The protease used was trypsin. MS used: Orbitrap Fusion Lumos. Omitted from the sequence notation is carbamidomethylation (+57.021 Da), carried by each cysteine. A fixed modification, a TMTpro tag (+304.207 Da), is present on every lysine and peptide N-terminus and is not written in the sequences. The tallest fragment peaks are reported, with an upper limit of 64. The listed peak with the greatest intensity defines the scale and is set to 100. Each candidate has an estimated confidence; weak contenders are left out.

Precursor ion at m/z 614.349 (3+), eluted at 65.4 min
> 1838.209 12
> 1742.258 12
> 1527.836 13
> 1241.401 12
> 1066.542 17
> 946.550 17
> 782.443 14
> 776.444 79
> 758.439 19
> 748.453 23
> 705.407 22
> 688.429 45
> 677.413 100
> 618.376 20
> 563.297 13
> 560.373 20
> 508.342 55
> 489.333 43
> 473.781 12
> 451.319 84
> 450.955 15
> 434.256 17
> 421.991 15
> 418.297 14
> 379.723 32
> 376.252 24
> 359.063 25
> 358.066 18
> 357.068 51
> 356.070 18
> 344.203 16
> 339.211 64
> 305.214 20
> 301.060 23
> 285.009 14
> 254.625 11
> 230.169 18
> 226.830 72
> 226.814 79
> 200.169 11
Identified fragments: y1 +K at 451.319; y3 +PE at 677.413; y3++ at 339.211; y4 +A at 748.453; b1 +E at 434.256; b3 +LA at 618.376; b4 +S at 705.407; b5 +A at 776.444; b7 +LG at 946.550; b5-H2O at 758.439; whole tag at 305.214
Interpretation: ELASALGM(ox)APEK (0.99)
Modifications: oxidation on M8
Chemical formula: C68[13C]14H139N15[15N]4O25S
Calculated monoisotopic mass: 1840.0261 Da
Matched intensity: 39%
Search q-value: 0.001
Measured neutral mass: 1840.025 Da
Residues whose order the peaks leave open: L2-A3, L6-G7, P10-E11